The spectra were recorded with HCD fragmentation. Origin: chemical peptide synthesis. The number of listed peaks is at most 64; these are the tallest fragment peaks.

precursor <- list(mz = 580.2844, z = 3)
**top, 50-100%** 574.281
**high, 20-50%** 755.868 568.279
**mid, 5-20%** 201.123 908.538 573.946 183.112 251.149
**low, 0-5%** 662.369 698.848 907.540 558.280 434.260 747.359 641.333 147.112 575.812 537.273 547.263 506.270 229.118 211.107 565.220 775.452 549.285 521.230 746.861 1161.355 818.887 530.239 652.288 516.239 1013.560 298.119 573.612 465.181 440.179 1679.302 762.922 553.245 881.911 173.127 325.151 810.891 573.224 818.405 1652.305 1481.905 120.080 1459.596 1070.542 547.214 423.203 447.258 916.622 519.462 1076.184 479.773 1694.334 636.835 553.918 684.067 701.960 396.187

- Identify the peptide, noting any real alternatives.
  EVNDMHHTLLDSSLK
Est. probability: 99%

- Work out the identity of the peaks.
  147.112 (y1+); 434.260 (y4+); 549.285 (y5+); 662.369 (y6+); 775.452 (y7+); 1013.560 (y9+); 575.812 (y10++); 641.333 (y11++); 698.848 (y12++); 755.868 (y13++); 537.273 (y14+++); 229.118 (b2+); 746.861 (y13-H2O++); 747.359 (y13-NH3++); 211.107 (b2-H2O+); 325.151 (b3-H2O+); 440.179 (b4-H2O+); 530.239 (b9-H2O++); 201.123 (a2+); 574.281 (parent-H2O+++)